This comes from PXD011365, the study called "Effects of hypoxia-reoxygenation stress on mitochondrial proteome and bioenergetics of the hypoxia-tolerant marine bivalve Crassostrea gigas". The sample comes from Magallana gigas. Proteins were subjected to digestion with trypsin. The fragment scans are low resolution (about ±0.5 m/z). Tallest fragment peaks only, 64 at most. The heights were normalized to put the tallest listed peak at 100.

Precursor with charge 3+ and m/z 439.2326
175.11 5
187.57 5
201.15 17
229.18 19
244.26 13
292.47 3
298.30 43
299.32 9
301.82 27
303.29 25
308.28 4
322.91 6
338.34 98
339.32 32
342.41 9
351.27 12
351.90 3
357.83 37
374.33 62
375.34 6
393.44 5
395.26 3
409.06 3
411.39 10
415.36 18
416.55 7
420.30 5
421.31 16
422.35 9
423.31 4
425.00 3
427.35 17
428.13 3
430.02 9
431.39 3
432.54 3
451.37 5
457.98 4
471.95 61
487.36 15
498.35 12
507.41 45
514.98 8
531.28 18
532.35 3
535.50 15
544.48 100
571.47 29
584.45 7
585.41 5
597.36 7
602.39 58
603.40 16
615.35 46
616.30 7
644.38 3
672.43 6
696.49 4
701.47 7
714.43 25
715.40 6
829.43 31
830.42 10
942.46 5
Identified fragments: 175.11 (y1); 201.15 (a2); 229.18 (b2); 244.26 (y4++); 301.82 (y5++); 303.29 (y2); 308.28 (b6++); 342.41 (y6-H2O++); 351.27 (y6++); 357.83 (b7++); 374.33 (y3); 375.34 (y3 M+1); 415.36 (b8++ or b4); 451.37 (y8++); 471.95 (b9++); 487.36 (y4); 498.35 (b10-H2O++); 507.41 (b10++); 535.50 (y10-H2O++); 544.48 (y10++); 571.47 (b11++); 584.45 (y5-H2O); 597.36 (b6-H2O); 602.39 (y5); 603.40 (y5 M+1); 615.35 (b6); 616.30 (b6 M+1); 701.47 (y6); 714.43 (b7); 715.40 (b7 M+1); 829.43 (b8); 830.42 (b8 M+1); 942.46 (b9)
Interpretation: DLGESLVDLAQR - confident, 99%
Mass error: -1.5 ppm; Matched intensity: 68%; Bonds covered: 8 of 11; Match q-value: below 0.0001; Observed mass: 1314.676 Da; Order not fixed by the main ion series: D1-L2, G3-E4, S5-L6